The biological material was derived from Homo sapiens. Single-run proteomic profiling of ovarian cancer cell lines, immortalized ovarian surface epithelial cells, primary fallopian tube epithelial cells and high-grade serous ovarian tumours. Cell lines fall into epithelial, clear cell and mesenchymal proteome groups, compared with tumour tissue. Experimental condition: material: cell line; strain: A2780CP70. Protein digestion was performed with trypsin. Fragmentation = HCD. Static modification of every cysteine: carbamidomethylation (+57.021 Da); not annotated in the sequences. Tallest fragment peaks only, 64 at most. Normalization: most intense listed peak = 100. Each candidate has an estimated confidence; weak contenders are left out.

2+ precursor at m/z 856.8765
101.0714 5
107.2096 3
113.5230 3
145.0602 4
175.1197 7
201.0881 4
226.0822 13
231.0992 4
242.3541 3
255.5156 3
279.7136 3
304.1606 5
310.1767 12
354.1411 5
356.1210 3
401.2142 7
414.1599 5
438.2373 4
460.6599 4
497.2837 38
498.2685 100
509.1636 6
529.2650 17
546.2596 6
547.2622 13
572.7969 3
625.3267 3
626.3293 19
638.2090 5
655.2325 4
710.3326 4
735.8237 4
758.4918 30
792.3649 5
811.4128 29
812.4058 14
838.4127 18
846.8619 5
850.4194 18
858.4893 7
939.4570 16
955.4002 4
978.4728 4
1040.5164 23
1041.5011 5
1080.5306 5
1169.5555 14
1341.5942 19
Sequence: ENQGDETQGQQPPQ[Deamidated]R 98%
Molecular formula: C67H105N23O30; Bond coverage: 11 of 14; Protein match: Y-box-binding protein 1 (YBX1, P67809); Species: Homo sapiens; Stretches of unproven order: N2-Q3, G4-D5, G9-Q10
Fragment matches:
101.0714 5 Q immonium
107.2096 3 unknown
113.5230 3 unknown
145.0602 4 unknown
175.1197 7 y(1)
201.0881 4 unknown
226.0822 13 b(2)-H2O
231.0992 4 int. ET
242.3541 3 unknown
255.5156 3 unknown
279.7136 3 unknown
304.1606 5 y(2)
310.1767 12 unknown
354.1411 5 b(3)-H2O
356.1210 3 unknown
401.2142 7 y(3)
414.1599 5 unknown
438.2373 4 unknown
460.6599 4 unknown
497.2837 38 unknown
498.2685 100 y(4)
509.1636 6 unknown
529.2650 17 unknown
546.2596 6 unknown
547.2622 13 unknown
572.7969 3 unknown
625.3267 3 unknown
626.3293 19 y(5)
638.2090 5 unknown
655.2325 4 b(6)-H2O
710.3326 4 unknown
735.8237 4 unknown
758.4918 30 unknown
792.3649 5 y(14)++
811.4128 29 y(7)
812.4058 14 unknown
838.4127 18 unknown
846.8619 5 unknown
850.4194 18 unknown
858.4893 7 unknown
939.4570 16 y(8)
955.4002 4 unknown
978.4728 4 unknown
1040.5164 23 y(9)
1041.5011 5 unknown
1080.5306 5 unknown
1169.5555 14 y(10)
1341.5942 19 y(12)